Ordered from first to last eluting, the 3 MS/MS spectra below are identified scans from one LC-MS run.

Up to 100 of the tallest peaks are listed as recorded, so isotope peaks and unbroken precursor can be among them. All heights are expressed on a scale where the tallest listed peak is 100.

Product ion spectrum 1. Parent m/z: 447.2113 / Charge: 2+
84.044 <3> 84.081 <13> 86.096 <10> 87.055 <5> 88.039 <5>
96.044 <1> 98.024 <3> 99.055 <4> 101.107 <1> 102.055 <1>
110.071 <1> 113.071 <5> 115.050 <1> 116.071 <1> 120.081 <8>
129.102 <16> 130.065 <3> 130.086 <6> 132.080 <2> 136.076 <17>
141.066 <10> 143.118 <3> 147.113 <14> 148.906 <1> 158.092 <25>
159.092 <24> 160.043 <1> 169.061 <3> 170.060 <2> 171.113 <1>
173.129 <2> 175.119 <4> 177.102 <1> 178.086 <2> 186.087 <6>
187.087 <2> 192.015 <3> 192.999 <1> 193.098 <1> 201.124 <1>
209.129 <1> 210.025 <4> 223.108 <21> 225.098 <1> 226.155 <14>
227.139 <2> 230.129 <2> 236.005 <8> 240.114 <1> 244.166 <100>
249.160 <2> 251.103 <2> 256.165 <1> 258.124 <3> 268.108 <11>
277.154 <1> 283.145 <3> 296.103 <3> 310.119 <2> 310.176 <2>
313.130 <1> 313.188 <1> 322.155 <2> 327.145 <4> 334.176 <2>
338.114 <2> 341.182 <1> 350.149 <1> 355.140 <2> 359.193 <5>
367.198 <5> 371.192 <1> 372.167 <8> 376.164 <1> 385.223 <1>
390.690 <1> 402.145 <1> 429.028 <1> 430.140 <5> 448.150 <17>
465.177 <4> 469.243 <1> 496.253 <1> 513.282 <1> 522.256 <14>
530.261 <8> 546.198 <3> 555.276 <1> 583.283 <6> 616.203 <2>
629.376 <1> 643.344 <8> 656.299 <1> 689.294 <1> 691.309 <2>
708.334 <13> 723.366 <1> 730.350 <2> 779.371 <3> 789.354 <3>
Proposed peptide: NAWYDPK - firm
Explained peaks: Imm-K-NH3 84.08, a(1) 87.06, Imm-D 88.04, Imm-K 101.11, y(1)-H2O 129.10, y(1)-NH3 130.09, Imm-Y 136.08, y(1) 147.11, a(2) 158.09, Imm-W 159.09, b(2)-NH3 169.06, b(2) 186.09, y(2)-H2O 226.16, y(2)-NH3 227.14, int(AW-CO) 230.13, y(2) 244.17, int(AW) 258.12, int(WY-CO) 322.16, y(3)-H2O 341.18, int(WY) 350.15, b(3)-NH3 355.14, y(3) 359.19, b(3) 372.17, int(WYD) 465.18, y(4) 522.26, y(5)-NH3 691.31, y(5) 708.33, y(6) 779.37

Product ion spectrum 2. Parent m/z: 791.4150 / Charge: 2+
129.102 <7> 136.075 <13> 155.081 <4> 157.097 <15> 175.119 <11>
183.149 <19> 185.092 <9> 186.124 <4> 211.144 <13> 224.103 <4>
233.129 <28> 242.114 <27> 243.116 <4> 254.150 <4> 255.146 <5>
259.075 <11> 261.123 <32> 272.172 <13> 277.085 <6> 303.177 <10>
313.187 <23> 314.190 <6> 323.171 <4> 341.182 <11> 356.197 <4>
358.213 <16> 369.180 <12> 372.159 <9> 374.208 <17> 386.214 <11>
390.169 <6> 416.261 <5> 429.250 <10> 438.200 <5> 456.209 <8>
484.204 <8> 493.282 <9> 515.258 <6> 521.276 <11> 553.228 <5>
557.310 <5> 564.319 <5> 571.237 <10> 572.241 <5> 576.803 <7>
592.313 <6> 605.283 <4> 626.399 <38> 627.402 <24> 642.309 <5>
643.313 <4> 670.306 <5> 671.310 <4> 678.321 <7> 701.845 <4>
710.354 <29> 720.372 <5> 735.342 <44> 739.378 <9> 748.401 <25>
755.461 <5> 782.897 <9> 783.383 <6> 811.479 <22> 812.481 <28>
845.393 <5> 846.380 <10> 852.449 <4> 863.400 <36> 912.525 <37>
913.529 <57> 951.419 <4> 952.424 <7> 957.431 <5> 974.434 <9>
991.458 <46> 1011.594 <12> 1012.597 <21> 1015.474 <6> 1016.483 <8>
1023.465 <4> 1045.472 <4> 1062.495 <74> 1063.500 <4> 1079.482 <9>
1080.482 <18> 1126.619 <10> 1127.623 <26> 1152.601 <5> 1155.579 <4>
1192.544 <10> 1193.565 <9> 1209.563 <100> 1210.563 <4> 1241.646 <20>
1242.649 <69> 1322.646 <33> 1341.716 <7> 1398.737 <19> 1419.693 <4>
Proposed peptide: SPGVDDVTGQPLIQR - firm
Explained peaks: a(2) 157.10, y(1) 175.12, b(2) 185.09, b(3)-H2O 224.10, b(3) 242.11, b(3) isotope 243.12, int(PGV) 254.15, y(2) 303.18, a(4) 313.19, a(4) isotope 314.19, b(4)-H2O 323.17, b(4) 341.18, int(PGVD) 369.18, y(3) 416.26, b(5)-H2O 438.20, b(5) 456.21, int(PGVDD) 484.20, b(6)-H2O 553.23, b(6) 571.24, b(6) isotope 572.24, y(5) 626.40, y(5) isotope 627.40, a(7) 642.31, a(7) isotope 643.31, b(7) 670.31, b(7) isotope 671.31, y(14)-NH3++ 739.38, p-NH3++ 782.90, y(7) 811.48, y(8) 912.53, y(9) 1011.59, y(10) 1126.62, y(11) 1241.65

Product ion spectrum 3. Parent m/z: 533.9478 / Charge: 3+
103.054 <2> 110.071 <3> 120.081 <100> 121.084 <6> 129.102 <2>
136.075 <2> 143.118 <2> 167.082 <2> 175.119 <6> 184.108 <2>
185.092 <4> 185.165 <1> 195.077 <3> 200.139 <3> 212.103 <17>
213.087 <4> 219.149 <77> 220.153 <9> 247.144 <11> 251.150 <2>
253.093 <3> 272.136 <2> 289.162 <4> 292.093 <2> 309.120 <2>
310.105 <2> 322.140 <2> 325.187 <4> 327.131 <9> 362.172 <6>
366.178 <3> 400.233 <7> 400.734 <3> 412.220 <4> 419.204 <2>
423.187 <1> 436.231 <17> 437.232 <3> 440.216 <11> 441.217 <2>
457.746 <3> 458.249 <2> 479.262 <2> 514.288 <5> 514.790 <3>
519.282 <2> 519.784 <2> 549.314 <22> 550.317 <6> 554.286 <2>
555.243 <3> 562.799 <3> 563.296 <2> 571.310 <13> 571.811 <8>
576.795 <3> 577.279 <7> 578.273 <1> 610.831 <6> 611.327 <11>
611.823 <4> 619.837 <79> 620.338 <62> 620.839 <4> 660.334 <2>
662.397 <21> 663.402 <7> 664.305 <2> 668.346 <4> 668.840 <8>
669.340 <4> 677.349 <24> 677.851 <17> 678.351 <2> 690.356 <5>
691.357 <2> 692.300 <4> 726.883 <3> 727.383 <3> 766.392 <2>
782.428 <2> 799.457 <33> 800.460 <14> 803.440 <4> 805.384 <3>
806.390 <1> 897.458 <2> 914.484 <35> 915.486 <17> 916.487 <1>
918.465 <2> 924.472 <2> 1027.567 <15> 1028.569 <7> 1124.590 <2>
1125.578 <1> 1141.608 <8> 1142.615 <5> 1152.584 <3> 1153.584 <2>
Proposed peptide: FVDPNIDHLIFNR - firm
Explained peaks: Imm-H 110.07, Imm-F 120.08, Imm-F isotope 121.08, y(1) 175.12, int(PN-CO) 184.11, int(DP-CO) 185.09, int(PN) 212.10, int(DP) 213.09, a(2) 219.15, a(2) isotope 220.15, b(2) 247.14, int(HL) 251.15, int(DH) 253.09, y(2)-NH3 272.14, y(2) 289.16, int(PNI) 325.19, int(DPN) 327.13, b(3) 362.17, int(IDH) 366.18, y(6)++ 400.23, y(6)++ isotope 400.73, y(3)-NH3 419.20, y(3) 436.23, y(3) isotope 437.23, int(DPNI) 440.22, int(DPNI) isotope 441.22, y(7)++ 457.75, y(7)++ isotope 458.25, int(IDHL) 479.26, y(8)++ 514.29, y(8)++ isotope 514.79, y(4) 549.31, y(4) isotope 550.32, y(9)-NH3++ 562.80, y(9)-NH3++ isotope 563.30, y(9)++ 571.31, y(9)++ isotope 571.81, y(10)-H2O++ 610.83, y(10)-NH3++ 611.33, y(10)-NH3++ isotope 611.82, y(10)++ 619.84, y(10)++ isotope 620.34, y(10)++ 2nd isotope 620.84, y(5) 662.40, y(5) isotope 663.40, b(6)-H2O 668.35, y(11)-NH3++ 668.84, y(11)-NH3++ isotope 669.34, y(11)++ 677.35, y(11)++ isotope 677.85, y(11)++ 2nd isotope 678.35, int(PNIDHL) 690.36, int(PNIDHL) isotope 691.36, y(12)++ 726.88, y(12)++ isotope 727.38, y(6)-NH3 782.43, y(6) 799.46, y(6) isotope 800.46, y(7)-NH3 897.46, y(7) 914.48, y(7) isotope 915.49, y(7) 2nd isotope 916.49, y(8) 1027.57, y(8) isotope 1028.57, y(9)-NH3 1124.59, y(9) 1141.61, y(9) isotope 1142.62

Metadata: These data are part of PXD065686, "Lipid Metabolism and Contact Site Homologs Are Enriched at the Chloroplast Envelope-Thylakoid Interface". The sample under study is from Lathyrus oleraceus. Sample conditions: material: chloroplast membrane fraction; extract: sucrose gradient membrane fraction, in-gel tryptic digest. Proteolysis: trypsin. The instrument used was Orbitrap Eclipse.